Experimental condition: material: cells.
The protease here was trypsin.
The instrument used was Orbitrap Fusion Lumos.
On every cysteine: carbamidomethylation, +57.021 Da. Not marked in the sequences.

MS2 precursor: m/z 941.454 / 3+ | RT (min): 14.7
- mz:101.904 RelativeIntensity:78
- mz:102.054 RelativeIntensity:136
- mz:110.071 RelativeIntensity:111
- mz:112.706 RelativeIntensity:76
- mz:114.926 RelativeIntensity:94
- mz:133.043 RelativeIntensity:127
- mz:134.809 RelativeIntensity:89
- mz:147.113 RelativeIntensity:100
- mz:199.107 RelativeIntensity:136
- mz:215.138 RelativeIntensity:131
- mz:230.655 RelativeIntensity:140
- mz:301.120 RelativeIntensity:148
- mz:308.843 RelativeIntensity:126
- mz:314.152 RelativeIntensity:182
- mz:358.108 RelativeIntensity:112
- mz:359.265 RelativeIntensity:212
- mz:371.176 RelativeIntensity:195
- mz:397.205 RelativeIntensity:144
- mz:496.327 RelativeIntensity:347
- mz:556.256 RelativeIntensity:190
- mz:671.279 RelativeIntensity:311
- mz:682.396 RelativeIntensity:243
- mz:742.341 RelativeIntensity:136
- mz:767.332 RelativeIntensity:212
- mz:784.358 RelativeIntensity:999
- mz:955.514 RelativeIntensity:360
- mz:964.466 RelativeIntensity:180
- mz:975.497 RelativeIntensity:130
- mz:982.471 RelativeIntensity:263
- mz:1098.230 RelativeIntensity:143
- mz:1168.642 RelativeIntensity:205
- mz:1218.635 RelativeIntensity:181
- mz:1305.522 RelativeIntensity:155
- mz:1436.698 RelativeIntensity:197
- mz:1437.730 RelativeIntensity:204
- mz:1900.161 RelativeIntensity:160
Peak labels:
147.113 y1+
359.265 y3+
496.327 y4+
682.396 y5+
955.514 y7+
1168.642 y10+
371.176 b3+
671.279 b6+
784.358 b7+
982.471 b9+
767.332 b7-NH3+
964.466 b9-H2O+
133.043 a1+
199.107 int. PT
215.138 int. TL
397.205 int. PLGE
102.054 E immonium
110.071 H immonium
Possible peptides:
1. CPLGENIPTLEDGEEGGVCLWHLVK 90%
Elemental formula: C123H192N32O40S2
Precursor neutral mass: 2821.340 Da